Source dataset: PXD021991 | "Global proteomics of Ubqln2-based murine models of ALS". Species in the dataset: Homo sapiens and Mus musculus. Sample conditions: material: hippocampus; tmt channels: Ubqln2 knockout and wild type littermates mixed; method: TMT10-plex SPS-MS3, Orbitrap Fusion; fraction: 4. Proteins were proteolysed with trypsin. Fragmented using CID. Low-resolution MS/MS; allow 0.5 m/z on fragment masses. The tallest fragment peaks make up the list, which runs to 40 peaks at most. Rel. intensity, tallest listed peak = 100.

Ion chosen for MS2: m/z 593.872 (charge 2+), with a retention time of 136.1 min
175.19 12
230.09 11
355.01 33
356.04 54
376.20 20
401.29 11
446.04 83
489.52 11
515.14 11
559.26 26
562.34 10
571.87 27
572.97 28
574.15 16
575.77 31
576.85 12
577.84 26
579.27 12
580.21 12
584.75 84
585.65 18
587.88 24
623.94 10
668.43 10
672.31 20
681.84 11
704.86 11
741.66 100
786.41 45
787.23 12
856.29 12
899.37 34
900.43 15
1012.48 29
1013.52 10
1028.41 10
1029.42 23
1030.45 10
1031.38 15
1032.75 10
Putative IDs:
1) [TMT6plex]-TDLLNIIR (confident, 99%)
Modified residues: a TMT 6/10/11-plex tag on the N-terminus; Chemical formula: C50[13C]4H96N13[15N]O15; Theoretical neutral mass: 1185.7284 Da; Share of listed intensity explained: 53%; Bond coverage: 7 of 7; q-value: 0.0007; Measured neutral mass: 1185.729 Da
Matched peaks: 175.19 y1 | 401.29 y3 | 515.14 y4 | 741.66 y6 | 856.29 y7 | 446.04 b2 | 559.26 b3 | 672.31 b4 | 786.41 b5 | 899.37 b6 | 1012.48 b7 | 584.75 parent-H2O(2+) | 787.23 b5 13C | 900.43 b6 13C | 1013.52 b7 13C